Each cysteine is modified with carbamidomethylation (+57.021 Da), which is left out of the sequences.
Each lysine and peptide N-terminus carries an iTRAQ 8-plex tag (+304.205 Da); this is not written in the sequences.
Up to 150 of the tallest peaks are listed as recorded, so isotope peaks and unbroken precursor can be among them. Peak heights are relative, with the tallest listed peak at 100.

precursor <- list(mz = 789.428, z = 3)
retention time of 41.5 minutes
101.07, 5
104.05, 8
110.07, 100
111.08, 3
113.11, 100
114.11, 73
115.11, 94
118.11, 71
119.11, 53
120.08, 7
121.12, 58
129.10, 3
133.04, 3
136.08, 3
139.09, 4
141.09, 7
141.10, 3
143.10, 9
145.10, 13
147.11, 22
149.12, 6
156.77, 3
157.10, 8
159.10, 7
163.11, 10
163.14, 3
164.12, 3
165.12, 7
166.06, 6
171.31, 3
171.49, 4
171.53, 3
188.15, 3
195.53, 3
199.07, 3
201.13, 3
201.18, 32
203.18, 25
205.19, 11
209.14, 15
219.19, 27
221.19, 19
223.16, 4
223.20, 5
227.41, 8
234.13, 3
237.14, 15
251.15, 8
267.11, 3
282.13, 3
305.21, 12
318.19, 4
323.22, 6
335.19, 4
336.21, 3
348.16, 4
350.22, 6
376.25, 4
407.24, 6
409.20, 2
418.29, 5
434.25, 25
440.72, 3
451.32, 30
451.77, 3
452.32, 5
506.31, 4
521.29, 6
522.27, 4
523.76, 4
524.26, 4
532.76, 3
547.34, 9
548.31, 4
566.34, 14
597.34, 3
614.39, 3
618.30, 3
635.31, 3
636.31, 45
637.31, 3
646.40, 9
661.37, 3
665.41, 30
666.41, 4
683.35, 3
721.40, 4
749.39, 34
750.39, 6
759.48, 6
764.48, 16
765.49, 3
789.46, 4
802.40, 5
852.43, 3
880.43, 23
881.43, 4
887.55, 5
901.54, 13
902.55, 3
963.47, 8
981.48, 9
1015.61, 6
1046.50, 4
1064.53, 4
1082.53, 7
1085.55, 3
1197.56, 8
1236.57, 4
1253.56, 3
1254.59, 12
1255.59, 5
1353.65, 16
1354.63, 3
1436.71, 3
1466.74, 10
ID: ESDIMTTNGVIHVVDK, 99%
PTMs: only the fixed ones; Formula: C88[13C]14H172N26[15N]2O33S; Calculated monoisotopic mass: 2365.2773 Da; Intensity explained: 66%; Cleavages seen: 12 of 15; Neutral mass: 2365.262 Da
Fragment ions: {"104.05": "immonium M", "110.07": "immonium H", "111.08": "immonium H isotope", "113.11": "tag reporter", "114.11": "tag reporter", "115.11": "tag reporter", "118.11": "tag reporter", "119.11": "tag reporter", "121.12": "tag reporter", "129.10": "int(GV-CO)", "157.10": "int(GV)", "209.14": "int(HV-CO)", "223.16": "int(IH-CO)", "237.14": "int(HV)", "251.15": "int(IH)", "305.21": "tag ion", "350.22": "int(VIH)", "407.24": "int(GVIH)", "434.25": "b1", "451.32": "y1", "521.29": "b2", "566.34": "y2", "618.30": "b3-H2O", "636.31": "b3", "637.31": "b3 isotope", "665.41": "y3", "666.41": "y3 isotope", "721.40": "a4", "749.39": "b4", "764.48": "y4", "765.49": "y4 isotope", "880.43": "b5", "901.54": "y5", "902.55": "y5 isotope", "963.47": "b6-H2O", "981.48": "b6", "1064.53": "b7-H2O", "1082.53": "b7", "1236.57": "b9-NH3"}

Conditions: organism=Capra hircus. Experimental condition: strain: Anhui white goat; material: ovary; itraq mix: prepubertal and pubertal ovaries. Enzyme used for proteolysis: trypsin. Spectra were acquired on Q Exactive HF.